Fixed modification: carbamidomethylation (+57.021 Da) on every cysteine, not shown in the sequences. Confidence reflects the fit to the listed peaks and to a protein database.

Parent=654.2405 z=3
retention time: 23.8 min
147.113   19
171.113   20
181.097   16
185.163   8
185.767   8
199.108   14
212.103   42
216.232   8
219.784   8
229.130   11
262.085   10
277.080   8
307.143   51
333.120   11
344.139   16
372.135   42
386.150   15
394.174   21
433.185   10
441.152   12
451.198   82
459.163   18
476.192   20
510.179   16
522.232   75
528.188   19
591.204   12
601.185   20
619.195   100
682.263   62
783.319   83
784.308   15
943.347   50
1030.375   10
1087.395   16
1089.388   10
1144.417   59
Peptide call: PNCSCPTGGSCTCAGSCK (0.99)
Mods: only the fixed ones; Formula: C71H117N25O30S5; Mass error: -0.3 ppm; Intensity explained: 86%; Cleavages seen: 15 of 17; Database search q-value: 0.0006; Neutral mass: 1959.700 Da; Specificity: one end was not made by the enzyme
Ion assignments:
147.113   19 <y1>
171.113   20 <internal-PT-28>
181.097   16 <internal-PT-18>
185.163   8 <?>
185.767   8 <?>
199.108   14 <internal-PT>
212.103   42 <b2>
216.232   8 <?>
219.784   8 <?>
229.130   11 <?>
262.085   10 <internal-CT>
277.080   8 <?>
307.143   51 <y2>
333.120   11 <y6-17(2+)>
344.139   16 <a3>
372.135   42 <b3>
386.150   15 <?>
394.174   21 <y3>
433.185   10 <y4-18>
441.152   12 <b4-18>
451.198   82 <y4>
459.163   18 <b4>
476.192   20 <?>
510.179   16 <?>
522.232   75 <y5>
528.188   19 <?>
591.204   12 <a5>
601.185   20 <b5-18>
619.195   100 <b5>
682.263   62 <y6>
783.319   83 <y7>
784.308   15 <?>
943.347   50 <y8>
1030.375   10 <y9>
1087.395   16 <y10>
1089.388   10 <?>
1144.417   59 <y11>

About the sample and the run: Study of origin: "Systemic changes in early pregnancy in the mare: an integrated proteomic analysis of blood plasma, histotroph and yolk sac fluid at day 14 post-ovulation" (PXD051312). The sample is from Equus caballus. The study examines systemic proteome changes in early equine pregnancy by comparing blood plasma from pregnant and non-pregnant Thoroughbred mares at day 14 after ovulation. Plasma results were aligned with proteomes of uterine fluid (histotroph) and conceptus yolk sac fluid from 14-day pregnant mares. Proteolysis: trypsin. MS2 fragmentation method: HCD.